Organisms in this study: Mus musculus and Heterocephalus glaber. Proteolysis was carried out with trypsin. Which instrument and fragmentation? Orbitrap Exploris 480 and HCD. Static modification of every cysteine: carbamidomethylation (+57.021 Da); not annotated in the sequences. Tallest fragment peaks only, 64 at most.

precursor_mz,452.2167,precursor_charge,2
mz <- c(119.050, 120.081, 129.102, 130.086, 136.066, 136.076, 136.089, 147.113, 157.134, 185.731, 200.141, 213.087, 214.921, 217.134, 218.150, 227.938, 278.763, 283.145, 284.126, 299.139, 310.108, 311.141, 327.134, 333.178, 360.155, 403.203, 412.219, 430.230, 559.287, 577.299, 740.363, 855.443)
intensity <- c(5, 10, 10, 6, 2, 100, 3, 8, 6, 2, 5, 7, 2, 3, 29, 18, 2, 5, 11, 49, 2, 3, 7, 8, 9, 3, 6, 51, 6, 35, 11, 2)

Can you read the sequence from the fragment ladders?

Neutral mass 902.419 Da (precursor m/z 452.2167, 2+).

y series from the C-terminal end, starting value H2O + H+ (19.018):
y1 147.113: +128.095 = K
y2 218.150: +71.037 = A
y3 333.178: +115.028 = D
y4 430.230: +97.052 = P
y5 577.299: +147.069 = F
y6 740.363: +163.064 = Y
Interval from the last y ion to the full peptide (MH+): 163.06 = Y

The peptide YYFPDAK is the match, with a theoretical mass of 902.417 Da.

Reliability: very high
Explained peaks:
y1+	147.113
y2+	218.150
y3+	333.178
y4+	430.230
y5+	577.299
y6+	740.363
b2+	327.134
y1-H2O+	129.102
y1-NH3+	130.086
y2-H2O+	200.141
y4-H2O+	412.219
y5-H2O+	559.287
a2+	299.139
int PD	213.087
int YF-CO	283.145
int PDA	284.126
int YF	311.141
int FPD	360.155
immonium F	120.081
immonium Y	136.076